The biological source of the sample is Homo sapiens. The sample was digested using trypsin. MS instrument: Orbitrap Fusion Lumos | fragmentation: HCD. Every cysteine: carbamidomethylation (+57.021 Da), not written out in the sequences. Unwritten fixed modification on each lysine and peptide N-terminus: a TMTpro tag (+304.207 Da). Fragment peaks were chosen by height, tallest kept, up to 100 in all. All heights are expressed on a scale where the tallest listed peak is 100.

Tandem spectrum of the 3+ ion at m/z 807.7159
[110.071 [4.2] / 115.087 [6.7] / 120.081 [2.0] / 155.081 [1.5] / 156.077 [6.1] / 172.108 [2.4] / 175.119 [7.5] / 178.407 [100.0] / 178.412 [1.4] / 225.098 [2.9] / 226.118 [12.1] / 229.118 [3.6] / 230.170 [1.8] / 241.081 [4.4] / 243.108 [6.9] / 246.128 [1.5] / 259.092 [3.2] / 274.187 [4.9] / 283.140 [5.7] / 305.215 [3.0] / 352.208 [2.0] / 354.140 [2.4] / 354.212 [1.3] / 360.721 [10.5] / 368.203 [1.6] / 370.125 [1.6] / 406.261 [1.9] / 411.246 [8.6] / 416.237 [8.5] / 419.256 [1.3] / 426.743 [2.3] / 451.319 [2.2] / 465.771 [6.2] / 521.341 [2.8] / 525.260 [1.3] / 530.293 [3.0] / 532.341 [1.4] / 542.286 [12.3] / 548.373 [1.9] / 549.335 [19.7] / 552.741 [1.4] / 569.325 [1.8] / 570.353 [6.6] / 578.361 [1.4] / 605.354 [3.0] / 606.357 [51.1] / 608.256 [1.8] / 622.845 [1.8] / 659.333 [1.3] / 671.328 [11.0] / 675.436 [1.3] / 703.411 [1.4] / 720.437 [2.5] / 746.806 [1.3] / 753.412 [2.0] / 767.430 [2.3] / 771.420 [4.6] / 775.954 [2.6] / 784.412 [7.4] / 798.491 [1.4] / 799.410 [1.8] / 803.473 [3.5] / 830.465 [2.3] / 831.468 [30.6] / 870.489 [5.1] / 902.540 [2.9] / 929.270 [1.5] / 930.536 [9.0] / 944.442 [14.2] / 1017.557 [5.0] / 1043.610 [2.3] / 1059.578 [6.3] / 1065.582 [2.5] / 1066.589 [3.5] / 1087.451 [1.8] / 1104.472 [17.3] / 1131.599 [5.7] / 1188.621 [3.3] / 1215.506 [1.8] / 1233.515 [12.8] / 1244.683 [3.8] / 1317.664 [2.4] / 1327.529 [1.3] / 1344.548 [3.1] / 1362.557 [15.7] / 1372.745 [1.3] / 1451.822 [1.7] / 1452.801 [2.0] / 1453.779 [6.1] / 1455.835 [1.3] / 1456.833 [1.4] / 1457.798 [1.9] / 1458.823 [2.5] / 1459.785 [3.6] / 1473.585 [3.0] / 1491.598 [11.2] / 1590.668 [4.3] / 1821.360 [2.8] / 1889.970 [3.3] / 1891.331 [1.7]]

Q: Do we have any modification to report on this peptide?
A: The answer is no.

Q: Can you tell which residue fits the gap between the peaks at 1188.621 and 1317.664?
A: Observed 129.043, residue mass 129.043, matched to glutamate (E).

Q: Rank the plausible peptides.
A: PFGPQVEEECCLEMHVR
Certainty: 99%

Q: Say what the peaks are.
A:
b3: 606.357
b5: 831.468
b2: 549.335
y8: 1104.472
y10: 1362.557
y7: 944.442
y9: 1233.515
y4: 542.286
internal PQ: 226.118
y11: 1491.598
y5: 671.328
b6: 930.536
y3: 411.246
y1: 175.119
y6: 784.412
b7: 1059.578
internal GPQ: 283.140
y2: 274.187
internal EE-18: 241.081
y12: 1590.668
imm. H: 110.071
internal VE: 229.118
a5: 803.473
b8: 1188.621
internal EE: 259.092
y10-18: 1344.548
whole tag: 305.215
y11-18: 1473.585
a6: 902.540
a2: 521.341
b9: 1317.664
imm. F: 120.081
y9-18^2: 608.256
y8-17: 1087.451
y9-18: 1215.506
internal GP: 155.081
b4: 703.411
y8^2: 552.741
a3: 578.361
y4-17: 525.260